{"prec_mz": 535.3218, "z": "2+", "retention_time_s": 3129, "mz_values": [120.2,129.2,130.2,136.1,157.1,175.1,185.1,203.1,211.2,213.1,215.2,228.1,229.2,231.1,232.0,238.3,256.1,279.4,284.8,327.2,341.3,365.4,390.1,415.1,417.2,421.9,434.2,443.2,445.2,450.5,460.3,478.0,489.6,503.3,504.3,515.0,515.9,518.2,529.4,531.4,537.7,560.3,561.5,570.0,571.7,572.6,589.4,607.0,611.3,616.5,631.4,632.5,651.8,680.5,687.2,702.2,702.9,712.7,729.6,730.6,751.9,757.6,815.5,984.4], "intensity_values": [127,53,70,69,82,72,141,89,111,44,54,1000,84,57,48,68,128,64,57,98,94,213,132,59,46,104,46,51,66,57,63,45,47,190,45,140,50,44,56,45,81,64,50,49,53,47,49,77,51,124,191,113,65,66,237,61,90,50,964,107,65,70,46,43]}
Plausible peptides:
* LNIPATTALR (secure, 99%)
Explained intensity: 41%
Bond coverage: 4 of 9
Source protein: Urease subunit beta (ureB, B7KRY3)
Neutral mass: 1068.629 Da
Order not shown by the fragments: L1-N2, P4-T6, T7-L9
Marked peaks: 157.1 -> y1-18, 175.1 -> y1, 211.2 -> b2-17, 228.1 -> b2, 341.3 -> b3, 365.4 -> y7^2, 421.9 -> y8^2, 460.3 -> y4, 729.6 -> y7, 730.6 -> y7 isotope

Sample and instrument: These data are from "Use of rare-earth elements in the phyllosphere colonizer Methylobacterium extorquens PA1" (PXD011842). Sample from Methylorubrum extorquens PA1. Cleavage enzyme: trypsin. The mass spectrometer used was Orbitrap Fusion, with HCD as the fragmentation method. MS2 resolution: low (0.5 m/z tolerance).